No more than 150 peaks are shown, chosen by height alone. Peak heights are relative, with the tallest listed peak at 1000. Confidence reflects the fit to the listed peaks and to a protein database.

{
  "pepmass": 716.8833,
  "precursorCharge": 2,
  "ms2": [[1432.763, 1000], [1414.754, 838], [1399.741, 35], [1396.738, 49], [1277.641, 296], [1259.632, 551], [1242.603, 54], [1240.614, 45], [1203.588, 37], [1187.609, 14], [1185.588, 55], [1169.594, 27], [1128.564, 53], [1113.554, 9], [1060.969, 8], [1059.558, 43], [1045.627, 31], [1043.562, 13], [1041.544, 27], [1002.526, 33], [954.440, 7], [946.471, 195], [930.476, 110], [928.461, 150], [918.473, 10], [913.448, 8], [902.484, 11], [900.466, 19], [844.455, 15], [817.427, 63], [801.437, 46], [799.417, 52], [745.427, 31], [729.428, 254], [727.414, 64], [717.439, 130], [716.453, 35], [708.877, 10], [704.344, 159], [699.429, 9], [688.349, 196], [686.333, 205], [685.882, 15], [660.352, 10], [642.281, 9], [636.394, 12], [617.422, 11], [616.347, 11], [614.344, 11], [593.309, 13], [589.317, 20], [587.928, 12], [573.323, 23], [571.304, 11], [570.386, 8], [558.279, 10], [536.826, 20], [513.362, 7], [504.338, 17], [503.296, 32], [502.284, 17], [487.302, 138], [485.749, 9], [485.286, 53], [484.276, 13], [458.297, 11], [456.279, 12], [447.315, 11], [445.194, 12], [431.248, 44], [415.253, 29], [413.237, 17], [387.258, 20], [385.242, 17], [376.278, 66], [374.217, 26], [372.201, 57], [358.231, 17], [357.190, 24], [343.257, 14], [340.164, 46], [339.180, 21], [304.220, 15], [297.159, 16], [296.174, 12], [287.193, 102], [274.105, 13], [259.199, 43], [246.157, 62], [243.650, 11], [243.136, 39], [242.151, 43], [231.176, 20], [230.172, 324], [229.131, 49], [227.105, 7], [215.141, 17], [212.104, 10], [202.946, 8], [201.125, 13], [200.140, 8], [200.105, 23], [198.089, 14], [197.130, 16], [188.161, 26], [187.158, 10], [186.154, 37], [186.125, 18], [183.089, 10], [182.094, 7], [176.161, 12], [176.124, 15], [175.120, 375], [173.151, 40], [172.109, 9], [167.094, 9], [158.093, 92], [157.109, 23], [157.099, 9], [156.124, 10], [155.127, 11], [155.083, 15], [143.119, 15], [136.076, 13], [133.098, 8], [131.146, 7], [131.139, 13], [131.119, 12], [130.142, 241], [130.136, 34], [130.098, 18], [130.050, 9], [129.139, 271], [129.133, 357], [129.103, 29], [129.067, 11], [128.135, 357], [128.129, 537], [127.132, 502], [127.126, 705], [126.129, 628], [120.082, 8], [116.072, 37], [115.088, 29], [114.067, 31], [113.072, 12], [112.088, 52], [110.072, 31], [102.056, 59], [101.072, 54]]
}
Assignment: (tmt)-QTQTEELQAR
Confidence: confident
Lower-ranked matches: none found
PTMs: a TMT 6/10/11-plex tag on the N-terminus
Elemental formula: C56[13C]4H102N17[15N]O22
Calculated mass: 1431.7521 Da
Share of listed intensity explained: 56%
Bond coverage: 6 of 9
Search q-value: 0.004
Source protein: Serine--tRNA ligase (serS, Q0KDK9)
Residues: 41-50
Species: Cupriavidus necator
Precursor neutral mass: 1431.752 Da
Peptide ends: one end was not made by the enzyme
Order not fixed by the main ion series: T2-E5
Peaks accounted for: [(101.072, "imm. Q"), (102.056, "imm. E"), (112.088, "imm. R-NH3"), (126.129, "reporter ion"), (127.126, "reporter ion"), (127.132, "reporter ion"), (128.129, "reporter ion"), (128.135, "reporter ion"), (129.133, "reporter ion"), (129.139, "reporter ion"), (130.136, "reporter ion"), (130.142, "reporter ion"), (131.139, "reporter ion"), (131.146, "reporter ion"), (157.109, "y1-H2O"), (158.093, "y1-NH3"), (175.120, "y1"), (176.124, "y1 iso1"), (229.131, "y2-NH3"), (230.172, "whole tag"), (231.176, "whole tag iso1"), (246.157, "y2"), (357.190, "y3-NH3"), (358.231, "b1"), (374.217, "y3"), (487.302, "y4"), (616.347, "y5"), (799.417, "b5-H2O"), (817.427, "b5"), (918.473, "a6"), (928.461, "b6-H2O"), (946.471, "b6"), (1041.544, "b7-H2O"), (1059.558, "b7"), (1187.609, "b8"), (1432.763, "prec")]

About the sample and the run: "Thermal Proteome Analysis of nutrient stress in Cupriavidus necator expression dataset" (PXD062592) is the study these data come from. The sample was sourced from Cupriavidus necator H16. Cleaved with trypsin. MS instrument: Q Exactive. Fragment m/z values are singly charged equivalents where a charge could be assigned, and as recorded otherwise.